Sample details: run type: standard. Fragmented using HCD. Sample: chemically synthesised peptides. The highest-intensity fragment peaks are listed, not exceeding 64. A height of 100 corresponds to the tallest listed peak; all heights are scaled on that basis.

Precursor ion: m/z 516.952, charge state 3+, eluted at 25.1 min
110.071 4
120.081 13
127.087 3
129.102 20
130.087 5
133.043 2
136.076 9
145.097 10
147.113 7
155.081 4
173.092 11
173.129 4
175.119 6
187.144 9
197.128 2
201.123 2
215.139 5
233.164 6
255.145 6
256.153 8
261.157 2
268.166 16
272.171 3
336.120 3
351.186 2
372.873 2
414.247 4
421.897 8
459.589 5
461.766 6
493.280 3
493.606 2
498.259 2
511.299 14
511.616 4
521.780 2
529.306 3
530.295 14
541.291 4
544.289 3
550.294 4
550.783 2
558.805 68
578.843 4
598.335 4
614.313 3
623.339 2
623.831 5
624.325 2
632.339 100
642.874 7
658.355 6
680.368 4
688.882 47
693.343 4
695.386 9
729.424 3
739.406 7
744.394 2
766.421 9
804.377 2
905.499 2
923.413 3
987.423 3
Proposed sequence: ATLFGHRAPSPAAPR (99%)
Modifications: none
Theoretical neutral mass: 1547.8321 Da
Matched intensity: 76%
Bond coverage: 13 of 14
Order not fixed by the main ion series: none
Fragment annotation: {"y1": 175.12, "y2": 272.17, "y4": 414.25, "y5": 511.30, "y5++": 256.15, "y6": 598.34, "y7": 695.39, "y8": 766.42, "y9++": 461.77, "y10++": 530.30, "y11++": 558.81, "y12++": 632.34, "y12+++": 421.90, "y13++": 688.88, "y13+++": 459.59, "y14++": 739.41, "b2": 173.09, "y2-NH3": 255.15, "y9-NH3": 905.50, "y10-NH3++": 521.78, "y11-NH3++": 550.29, "y12-H2O++": 623.34, "y12-NH3++": 623.83, "y13-NH3++": 680.37, "b2-H2O": 155.08, "b3-H2O": 268.17, "a2": 145.10, "int. TL-CO": 187.14, "int. TL-H2O": 197.13, "int. TL": 215.14, "int. FGHR": 498.26, "Imm-H": 110.07, "Imm-F": 120.08}